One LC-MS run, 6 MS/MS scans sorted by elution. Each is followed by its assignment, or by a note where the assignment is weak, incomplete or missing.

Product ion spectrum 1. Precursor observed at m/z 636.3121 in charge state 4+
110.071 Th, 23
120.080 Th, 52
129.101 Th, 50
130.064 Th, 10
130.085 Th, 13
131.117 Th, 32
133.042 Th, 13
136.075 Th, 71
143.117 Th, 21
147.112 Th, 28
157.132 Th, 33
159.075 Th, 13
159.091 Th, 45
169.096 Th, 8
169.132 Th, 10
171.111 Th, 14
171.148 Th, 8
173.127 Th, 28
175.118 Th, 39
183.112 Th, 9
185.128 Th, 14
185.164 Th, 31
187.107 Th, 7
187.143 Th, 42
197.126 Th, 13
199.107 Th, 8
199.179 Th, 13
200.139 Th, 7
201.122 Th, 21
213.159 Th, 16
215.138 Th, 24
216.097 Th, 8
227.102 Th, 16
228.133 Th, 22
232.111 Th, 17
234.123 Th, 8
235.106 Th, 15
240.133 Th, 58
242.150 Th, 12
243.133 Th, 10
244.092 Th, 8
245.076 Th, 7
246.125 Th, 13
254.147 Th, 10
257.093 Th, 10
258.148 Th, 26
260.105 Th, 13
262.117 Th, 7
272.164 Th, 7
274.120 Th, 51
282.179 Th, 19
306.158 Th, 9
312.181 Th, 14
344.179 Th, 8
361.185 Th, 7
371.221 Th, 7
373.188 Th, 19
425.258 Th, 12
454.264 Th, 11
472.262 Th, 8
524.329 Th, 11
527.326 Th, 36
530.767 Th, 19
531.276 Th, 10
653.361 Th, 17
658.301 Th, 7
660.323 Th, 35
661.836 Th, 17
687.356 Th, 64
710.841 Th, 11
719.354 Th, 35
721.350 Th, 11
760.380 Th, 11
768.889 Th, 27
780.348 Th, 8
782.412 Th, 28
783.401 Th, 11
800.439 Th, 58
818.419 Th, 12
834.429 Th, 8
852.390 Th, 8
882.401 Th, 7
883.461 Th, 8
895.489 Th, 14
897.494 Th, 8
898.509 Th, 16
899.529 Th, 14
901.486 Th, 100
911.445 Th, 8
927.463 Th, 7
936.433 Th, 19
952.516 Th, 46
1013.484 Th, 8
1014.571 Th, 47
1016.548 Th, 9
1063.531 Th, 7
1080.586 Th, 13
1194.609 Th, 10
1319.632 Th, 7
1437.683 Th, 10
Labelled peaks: -
First choice: no reliable match
Observed mass: 2541.219 Da

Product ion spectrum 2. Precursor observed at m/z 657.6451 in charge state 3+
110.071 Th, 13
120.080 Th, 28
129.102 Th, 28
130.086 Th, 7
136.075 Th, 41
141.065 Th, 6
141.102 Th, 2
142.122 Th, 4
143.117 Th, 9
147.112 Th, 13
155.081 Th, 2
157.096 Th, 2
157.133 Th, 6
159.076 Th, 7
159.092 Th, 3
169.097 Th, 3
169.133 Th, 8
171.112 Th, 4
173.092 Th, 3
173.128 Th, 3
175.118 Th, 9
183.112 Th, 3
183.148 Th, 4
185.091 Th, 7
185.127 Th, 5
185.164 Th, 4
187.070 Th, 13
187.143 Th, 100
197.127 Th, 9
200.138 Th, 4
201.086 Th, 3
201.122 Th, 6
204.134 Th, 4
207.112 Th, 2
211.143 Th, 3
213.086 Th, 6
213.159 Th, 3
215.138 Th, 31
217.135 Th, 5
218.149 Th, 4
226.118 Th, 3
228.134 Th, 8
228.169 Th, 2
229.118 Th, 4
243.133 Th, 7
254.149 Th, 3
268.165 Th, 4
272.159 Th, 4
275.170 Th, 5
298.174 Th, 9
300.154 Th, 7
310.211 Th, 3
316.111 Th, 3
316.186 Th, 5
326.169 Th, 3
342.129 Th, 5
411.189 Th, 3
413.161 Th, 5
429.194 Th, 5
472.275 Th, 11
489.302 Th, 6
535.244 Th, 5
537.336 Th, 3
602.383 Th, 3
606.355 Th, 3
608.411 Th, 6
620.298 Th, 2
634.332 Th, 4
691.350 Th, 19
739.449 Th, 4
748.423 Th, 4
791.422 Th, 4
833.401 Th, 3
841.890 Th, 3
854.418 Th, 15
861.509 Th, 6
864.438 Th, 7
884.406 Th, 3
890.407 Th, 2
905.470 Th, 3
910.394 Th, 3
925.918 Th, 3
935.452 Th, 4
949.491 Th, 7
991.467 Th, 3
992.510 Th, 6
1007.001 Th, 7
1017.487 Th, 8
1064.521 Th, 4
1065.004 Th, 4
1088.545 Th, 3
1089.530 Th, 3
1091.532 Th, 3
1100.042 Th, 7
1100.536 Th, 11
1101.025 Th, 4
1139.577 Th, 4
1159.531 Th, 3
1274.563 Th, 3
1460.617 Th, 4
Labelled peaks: 175.12 = y1; 634.33 = y5; 691.35 = y6; 854.42 = y7; 1017.49 = y8; 187.07 = b2; 300.15 = b3; 429.19 = b4; 884.41 = y15-NH3 2+; 411.19 = b4-H2O; 159.08 = a2; 272.16 = a3; 136.08 = Y immonium
First choice: GELEIPDEAYYGVQTMR - fairly confident, 95%
Mods: none; Molecular formula: C86H131N21O30S; Matched intensity: 19%; Bond coverage: 8 of 16; Observed mass: 1969.913 Da

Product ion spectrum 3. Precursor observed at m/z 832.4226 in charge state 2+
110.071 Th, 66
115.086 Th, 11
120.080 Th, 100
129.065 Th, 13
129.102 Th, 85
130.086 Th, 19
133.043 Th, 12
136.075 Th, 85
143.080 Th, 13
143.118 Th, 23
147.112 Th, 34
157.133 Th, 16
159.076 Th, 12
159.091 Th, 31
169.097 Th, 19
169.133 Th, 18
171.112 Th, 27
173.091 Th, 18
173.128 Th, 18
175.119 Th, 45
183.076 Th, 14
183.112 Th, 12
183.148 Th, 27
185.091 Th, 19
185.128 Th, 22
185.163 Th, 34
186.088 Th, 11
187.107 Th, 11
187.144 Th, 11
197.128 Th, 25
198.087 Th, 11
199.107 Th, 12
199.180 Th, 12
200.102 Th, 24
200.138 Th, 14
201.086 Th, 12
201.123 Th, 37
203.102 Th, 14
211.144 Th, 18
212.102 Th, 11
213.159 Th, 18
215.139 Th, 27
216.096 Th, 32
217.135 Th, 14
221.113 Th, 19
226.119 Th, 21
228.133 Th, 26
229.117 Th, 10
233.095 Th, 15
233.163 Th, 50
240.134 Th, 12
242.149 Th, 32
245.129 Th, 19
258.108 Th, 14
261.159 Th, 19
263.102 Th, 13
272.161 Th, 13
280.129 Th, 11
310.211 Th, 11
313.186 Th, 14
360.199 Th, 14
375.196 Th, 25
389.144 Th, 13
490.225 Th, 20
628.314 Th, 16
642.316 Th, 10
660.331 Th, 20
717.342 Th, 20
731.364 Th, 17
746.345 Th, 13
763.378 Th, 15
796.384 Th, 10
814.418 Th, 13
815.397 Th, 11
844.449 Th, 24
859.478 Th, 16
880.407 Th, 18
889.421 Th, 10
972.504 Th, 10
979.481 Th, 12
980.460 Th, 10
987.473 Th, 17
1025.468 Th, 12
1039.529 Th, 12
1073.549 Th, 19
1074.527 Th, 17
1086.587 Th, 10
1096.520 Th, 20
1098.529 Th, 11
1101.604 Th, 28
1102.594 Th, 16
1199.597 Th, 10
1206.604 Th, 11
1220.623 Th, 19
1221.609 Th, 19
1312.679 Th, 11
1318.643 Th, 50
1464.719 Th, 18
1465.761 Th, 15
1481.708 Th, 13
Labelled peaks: 175.12 = y1; 375.20 = y3; 490.23 = y4; 660.33 = y6; 731.36 = y7; 844.45 = y8; 972.50 = y9; 1073.55 = y10; 1220.62 = y11; 200.10 = b2; 642.32 = y6-H2O; 183.08 = b2-NH3; 280.13 = b3-NH3; 120.08 = F immonium
First choice: AQPFFTQLAAVN[Deamidated]AER - confident, 99%
Mods: deamidation on N12; Molecular formula: C75H114N20O23; Matched intensity: 17%; Bond coverage: 10 of 14; Observed mass: 1662.831 Da

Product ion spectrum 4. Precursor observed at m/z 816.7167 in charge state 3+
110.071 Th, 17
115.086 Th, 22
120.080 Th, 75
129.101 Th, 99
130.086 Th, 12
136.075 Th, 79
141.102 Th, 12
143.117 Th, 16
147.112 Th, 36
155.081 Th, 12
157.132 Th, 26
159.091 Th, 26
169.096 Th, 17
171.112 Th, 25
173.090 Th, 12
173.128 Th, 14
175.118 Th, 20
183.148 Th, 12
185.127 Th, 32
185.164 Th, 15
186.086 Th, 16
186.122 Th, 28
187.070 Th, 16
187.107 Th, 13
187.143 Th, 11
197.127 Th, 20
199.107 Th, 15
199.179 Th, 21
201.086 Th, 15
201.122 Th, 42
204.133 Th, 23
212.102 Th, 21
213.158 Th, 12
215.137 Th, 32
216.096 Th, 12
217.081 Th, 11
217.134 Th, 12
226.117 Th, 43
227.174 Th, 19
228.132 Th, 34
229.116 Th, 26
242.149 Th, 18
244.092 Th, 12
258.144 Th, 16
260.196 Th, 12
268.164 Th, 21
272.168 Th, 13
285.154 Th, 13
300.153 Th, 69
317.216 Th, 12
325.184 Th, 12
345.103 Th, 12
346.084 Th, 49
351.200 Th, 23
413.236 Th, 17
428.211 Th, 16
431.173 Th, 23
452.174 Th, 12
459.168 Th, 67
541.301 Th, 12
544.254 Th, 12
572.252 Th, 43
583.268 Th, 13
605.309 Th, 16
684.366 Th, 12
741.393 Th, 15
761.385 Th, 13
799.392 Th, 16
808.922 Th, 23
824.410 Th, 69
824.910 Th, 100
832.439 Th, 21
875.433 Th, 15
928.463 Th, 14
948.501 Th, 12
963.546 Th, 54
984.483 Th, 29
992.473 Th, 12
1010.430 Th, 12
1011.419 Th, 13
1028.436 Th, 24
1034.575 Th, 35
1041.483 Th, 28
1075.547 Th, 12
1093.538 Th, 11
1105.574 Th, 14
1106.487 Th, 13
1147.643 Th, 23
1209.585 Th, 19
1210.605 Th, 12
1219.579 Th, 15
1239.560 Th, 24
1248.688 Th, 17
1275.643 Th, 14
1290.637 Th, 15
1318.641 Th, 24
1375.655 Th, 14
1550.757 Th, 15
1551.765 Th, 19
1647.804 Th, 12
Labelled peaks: 147.11 = y1; 204.13 = y2; 351.20 = y3; 684.37 = y6; 741.39 = y7; 984.48 = y9; 1209.59 = y11; 605.31 = y11 2+; 345.10 = b3; 1028.44 = b9; 1239.56 = b11; 129.10 = y1-H2O; 130.09 = y1-NH3; 186.12 = y2-H2O; 187.11 = y2-NH3; 1010.43 = b9-H2O; 1011.42 = b9-NH3; 110.07 = H immonium; 120.08 = F immonium; 136.08 = Y immonium; 159.09 = W immonium
First choice: DNDFLNHTAPNPQGWGYAVFGK - fairly confident, 90%
Mods: none; Molecular formula: C112H154N30O33; Matched intensity: 26%; Bond coverage: 9 of 21; Observed mass: 2447.128 Da

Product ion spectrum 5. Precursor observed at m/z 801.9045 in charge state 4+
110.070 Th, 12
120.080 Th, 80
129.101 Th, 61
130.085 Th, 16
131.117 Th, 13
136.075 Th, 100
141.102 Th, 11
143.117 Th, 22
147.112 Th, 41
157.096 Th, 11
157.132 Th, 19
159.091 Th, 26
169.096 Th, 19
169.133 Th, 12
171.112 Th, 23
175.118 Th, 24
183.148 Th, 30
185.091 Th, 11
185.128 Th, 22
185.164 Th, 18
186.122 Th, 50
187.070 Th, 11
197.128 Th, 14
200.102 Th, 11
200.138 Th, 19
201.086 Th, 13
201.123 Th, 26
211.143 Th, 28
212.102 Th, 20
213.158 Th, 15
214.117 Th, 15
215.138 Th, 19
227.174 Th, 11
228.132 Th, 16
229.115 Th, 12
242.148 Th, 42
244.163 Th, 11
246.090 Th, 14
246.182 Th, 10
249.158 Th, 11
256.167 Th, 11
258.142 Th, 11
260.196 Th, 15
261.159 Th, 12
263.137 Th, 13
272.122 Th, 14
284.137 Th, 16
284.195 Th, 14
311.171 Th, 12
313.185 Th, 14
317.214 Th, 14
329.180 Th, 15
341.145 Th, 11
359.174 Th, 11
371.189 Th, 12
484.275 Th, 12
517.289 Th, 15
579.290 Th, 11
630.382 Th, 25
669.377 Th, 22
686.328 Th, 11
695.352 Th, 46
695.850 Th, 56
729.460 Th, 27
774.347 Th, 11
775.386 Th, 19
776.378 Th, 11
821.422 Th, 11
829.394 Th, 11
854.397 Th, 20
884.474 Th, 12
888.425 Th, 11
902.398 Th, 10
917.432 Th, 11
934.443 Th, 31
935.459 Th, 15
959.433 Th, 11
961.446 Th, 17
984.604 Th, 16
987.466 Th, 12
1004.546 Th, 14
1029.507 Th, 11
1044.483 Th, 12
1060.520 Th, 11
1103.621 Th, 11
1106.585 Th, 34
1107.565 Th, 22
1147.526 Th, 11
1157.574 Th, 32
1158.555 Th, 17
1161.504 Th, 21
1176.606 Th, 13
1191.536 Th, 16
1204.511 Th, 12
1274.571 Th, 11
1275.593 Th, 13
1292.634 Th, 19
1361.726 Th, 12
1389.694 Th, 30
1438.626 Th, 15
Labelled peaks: 147.11 = y1; 246.18 = y2; 317.21 = y3; 517.29 = y5; 630.38 = y6; 729.46 = y7; 984.60 = y10; 186.12 = b2; 775.39 = b8; 961.45 = b10; 1147.53 = b12; 1204.51 = b13; 1438.63 = b15; 129.10 = y1-H2O; 130.09 = y1-NH3; 169.10 = b2-NH3; 228.13 = internal AVG; 256.17 = internal ALA; 258.14 = internal LGS; 272.12 = internal AEA; 284.20 = internal LAV; 329.18 = internal TAVG; 371.19 = internal AEAV; 136.08 = Y immonium
First choice: GKGM[Oxidation]NTAVGD[Methyl]EGGYAPNLGSNAEALAVIAEAVK - doubtful, 20%; AKGM[Oxidation]NTAVGDEGGYAPNLGSNAEALAVIAEAVK - doubtful, 15%
Observed mass: 3203.589 Da

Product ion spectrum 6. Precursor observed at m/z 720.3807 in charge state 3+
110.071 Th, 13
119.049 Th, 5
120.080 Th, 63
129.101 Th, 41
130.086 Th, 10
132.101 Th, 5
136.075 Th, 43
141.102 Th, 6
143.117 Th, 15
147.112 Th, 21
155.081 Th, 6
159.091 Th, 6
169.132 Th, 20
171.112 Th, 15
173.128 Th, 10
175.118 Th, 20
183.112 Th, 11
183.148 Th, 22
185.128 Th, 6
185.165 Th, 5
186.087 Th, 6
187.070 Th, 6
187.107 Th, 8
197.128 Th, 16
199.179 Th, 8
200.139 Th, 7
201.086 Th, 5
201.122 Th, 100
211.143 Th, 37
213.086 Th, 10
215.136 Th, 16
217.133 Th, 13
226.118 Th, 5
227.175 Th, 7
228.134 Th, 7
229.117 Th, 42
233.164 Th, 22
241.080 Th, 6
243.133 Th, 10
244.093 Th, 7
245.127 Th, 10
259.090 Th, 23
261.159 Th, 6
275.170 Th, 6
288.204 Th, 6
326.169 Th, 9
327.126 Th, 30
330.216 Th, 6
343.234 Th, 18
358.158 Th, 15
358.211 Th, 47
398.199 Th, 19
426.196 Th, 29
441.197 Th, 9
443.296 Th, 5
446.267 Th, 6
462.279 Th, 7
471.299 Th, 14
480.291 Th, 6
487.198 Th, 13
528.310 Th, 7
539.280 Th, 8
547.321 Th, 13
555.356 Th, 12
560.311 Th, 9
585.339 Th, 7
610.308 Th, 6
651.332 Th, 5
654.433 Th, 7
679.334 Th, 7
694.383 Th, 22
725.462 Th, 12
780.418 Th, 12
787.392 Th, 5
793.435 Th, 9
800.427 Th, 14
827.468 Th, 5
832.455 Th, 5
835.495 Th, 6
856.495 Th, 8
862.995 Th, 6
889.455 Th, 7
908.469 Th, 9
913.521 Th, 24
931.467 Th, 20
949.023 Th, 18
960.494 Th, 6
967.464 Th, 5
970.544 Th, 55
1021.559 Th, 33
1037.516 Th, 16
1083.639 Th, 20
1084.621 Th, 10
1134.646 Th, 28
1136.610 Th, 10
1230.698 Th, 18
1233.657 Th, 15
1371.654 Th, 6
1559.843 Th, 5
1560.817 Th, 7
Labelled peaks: -
First choice: no confident match
Observed mass: 2158.120 Da

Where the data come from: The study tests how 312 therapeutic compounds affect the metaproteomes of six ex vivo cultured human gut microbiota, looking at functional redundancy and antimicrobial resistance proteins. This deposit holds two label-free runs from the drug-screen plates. The sample: organism: human gut metagenome; material: feces (ex vivo cultured gut microbiota). Peptides were generated by digestion with trypsin. Fragment spectra were generated by HCD and measured on Orbitrap Exploris 480.